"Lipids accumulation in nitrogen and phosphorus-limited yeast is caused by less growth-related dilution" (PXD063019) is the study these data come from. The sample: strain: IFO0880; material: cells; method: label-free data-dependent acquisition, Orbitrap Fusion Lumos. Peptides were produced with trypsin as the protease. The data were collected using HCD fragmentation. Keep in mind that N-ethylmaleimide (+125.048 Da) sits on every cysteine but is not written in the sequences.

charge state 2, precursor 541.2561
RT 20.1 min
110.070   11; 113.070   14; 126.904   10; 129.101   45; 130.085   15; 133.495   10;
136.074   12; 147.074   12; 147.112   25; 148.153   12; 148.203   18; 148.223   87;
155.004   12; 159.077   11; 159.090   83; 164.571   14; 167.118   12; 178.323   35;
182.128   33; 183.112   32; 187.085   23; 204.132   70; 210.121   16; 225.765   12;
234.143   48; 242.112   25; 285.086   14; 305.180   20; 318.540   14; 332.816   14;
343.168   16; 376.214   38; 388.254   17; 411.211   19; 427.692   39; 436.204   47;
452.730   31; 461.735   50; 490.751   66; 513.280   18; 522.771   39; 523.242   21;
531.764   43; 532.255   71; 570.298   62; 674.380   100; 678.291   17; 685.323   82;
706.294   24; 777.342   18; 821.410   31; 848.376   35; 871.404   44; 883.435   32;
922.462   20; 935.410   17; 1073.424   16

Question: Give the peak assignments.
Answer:
147.112,y1
234.143,y2
305.180,y3
376.214,y4
513.280,y5
570.298,y6
685.323,y7
343.168,y7 2+
871.404,y8
436.204,y8 2+
706.294,b6
777.342,b7
848.376,b8
935.410,b9
129.101,y1-H2O
130.085,y1-NH3
427.692,y8-NH3 2+
183.112,a2
532.255,precursor-H2O 2+
159.077,int AS
110.070,H immonium
159.090,W immonium

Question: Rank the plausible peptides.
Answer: [-17.0265]-QVWDGHAASK
Certainty: 99%

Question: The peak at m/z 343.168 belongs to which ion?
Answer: The annotation at m/z 343.168 is y7 2+, which stands for the last 7 residues (DGHAASK), charge 2+.

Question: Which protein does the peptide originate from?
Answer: RHTO0S04e07690g1_1 (RHTO0S_04e07690g, A0A061AY60, Rhodotorula toruloides), residues 451 to 460 (shared; other genes: 2).